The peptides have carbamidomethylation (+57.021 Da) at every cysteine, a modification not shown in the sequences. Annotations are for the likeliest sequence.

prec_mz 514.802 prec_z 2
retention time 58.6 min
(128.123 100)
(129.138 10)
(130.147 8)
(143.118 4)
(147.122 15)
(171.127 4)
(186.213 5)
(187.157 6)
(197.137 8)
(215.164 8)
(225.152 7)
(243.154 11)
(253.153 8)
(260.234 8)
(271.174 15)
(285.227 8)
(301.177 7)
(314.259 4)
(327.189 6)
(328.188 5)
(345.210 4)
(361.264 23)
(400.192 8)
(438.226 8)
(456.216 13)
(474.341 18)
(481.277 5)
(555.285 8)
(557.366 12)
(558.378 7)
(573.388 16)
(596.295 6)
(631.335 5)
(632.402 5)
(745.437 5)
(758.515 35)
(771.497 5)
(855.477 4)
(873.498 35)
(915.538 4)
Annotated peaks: 474.341 y4 | 573.388 y5 | 758.515 y7 | 873.498 y8 | 456.216 b4 | 555.285 b5 | 855.477 y8-18
Rank 1: [+42.0106]-IDGQVITIK
Est. probability: 0.40
Close rivals: none of these [0.60]

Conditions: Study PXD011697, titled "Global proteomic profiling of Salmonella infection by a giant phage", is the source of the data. Conditions of this sample: organism: Salmonella enterica serovar Typhimurium; material: cells; medium: M9CA medium with glucose. The protease used was trypsin. MS used: Orbitrap Fusion Lumos.